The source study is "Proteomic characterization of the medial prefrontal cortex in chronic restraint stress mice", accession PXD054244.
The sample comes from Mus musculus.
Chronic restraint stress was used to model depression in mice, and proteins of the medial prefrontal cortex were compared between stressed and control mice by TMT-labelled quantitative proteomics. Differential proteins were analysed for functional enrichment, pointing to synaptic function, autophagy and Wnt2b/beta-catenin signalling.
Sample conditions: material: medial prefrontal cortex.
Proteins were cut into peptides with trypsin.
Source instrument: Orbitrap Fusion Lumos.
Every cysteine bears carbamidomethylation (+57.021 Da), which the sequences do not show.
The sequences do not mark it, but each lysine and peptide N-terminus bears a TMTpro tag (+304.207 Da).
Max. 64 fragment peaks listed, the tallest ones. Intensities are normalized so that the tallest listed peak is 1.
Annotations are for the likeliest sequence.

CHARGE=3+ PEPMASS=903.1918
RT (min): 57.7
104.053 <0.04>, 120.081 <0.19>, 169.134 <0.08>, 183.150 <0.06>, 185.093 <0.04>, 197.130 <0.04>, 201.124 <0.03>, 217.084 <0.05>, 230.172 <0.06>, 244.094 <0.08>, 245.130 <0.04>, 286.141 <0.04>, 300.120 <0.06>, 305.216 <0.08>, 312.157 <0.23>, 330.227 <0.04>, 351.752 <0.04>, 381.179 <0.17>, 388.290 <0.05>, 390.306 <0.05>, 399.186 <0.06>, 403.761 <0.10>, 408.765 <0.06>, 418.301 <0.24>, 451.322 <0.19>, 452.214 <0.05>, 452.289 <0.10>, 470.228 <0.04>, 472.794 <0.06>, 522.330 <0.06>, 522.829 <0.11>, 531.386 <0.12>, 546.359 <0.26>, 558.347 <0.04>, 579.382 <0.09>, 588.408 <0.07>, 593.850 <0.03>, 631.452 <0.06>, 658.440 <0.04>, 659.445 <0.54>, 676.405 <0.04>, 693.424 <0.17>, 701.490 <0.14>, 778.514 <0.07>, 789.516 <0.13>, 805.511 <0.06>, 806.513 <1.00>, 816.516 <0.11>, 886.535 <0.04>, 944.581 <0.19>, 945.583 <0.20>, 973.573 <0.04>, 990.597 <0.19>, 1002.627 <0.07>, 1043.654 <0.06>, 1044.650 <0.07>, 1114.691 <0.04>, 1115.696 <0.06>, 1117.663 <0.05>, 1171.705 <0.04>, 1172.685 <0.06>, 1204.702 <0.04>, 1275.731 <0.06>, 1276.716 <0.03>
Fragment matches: [(451.322, "y1 +K"), (579.382, "y2 +Q"), (693.424, "y3 +N"), (403.761, "y4 2+ +L"), (452.289, "y5 2+ +P"), (990.597, "y6 +S"), (418.301, "b1 +I"), (546.359, "b2 +Q"), (659.445, "b3 +I"), (806.513, "b4 +F"), (1002.627, "b6 +PV"), (1117.663, "b7 +D"), (1204.702, "b8 +S"), (1275.731, "b9 +A"), (676.405, "y3-NH3"), (973.573, "y6-NH3"), (886.535, "b5-NH3"), (390.306, "a1"), (631.452, "a3"), (778.514, "a4"), (169.134, "int PV-CO"), (185.093, "int SP"), (197.130, "int PV"), (201.124, "int IS"), (217.084, "int DT"), (245.130, "int FP"), (312.157, "int PVD"), (470.228, "int PVDSA"), (120.081, "imm F"), (305.216, "intact tag")]
Best hit: IQIFPVDSAIDTISPLNQK
Confidence: 99%
Modifications: only the fixed ones; Chemical formula: C111[13C]14H205N25[15N]4O36; Calculated monoisotopic mass: 2706.5453 Da; Error: +3.0 ppm; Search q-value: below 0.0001; Source protein: Protein phosphatase 1 regulatory subunit 21 (Ppp1r21, Q3TDD9); Position in protein: 281-299; Taxon: Mus musculus; Precursor neutral mass: 2706.554 Da